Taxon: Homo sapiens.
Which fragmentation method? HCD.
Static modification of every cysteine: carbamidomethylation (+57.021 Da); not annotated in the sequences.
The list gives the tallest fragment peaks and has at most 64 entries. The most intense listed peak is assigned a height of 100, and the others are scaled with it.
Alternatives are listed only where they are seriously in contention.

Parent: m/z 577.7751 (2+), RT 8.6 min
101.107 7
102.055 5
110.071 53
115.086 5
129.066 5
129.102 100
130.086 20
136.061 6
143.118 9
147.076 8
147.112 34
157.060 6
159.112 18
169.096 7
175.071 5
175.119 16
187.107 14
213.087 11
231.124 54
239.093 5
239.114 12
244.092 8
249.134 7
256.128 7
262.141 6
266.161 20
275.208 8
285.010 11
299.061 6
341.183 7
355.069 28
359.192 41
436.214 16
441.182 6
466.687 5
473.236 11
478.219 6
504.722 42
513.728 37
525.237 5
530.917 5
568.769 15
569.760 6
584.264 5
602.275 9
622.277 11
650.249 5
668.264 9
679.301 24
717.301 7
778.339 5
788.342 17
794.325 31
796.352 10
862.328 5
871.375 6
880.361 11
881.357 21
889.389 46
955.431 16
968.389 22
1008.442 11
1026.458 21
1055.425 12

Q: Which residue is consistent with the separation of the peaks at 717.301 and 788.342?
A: Gap: 71.041 | Match: alanine (A) | Residue mass: 71.037

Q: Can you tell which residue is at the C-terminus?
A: Lysine, symbol K.

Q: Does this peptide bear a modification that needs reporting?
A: No modifications to list.

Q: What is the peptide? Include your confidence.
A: {"KHTADENPDK": 0.99}

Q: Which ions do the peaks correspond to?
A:
101.107  a1
102.055  imm(E)
110.071  imm(H)
129.102  y1-18
130.086  y1-17
147.112  y1
213.087  int. PD
239.114  int. HT
244.092  int. EN
249.134  b2-17
262.141  y2
266.161  b2
341.183  y3-18
359.192  y3
473.236  y4
504.722  b9^2+
513.728  y9^2+
568.769  precursor-18^2+
584.264  y5-18
602.275  y5
717.301  y6
788.342  y7
796.352  b7
871.375  y8-18
889.389  y8
1008.442  b9

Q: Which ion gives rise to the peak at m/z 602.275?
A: m/z 602.275 represents y5, namely the last 5 residues (ENPDK), charge 1+.

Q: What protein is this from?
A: Protein ECT2 (ECT2, Q9H8V3), residues 612 to 621.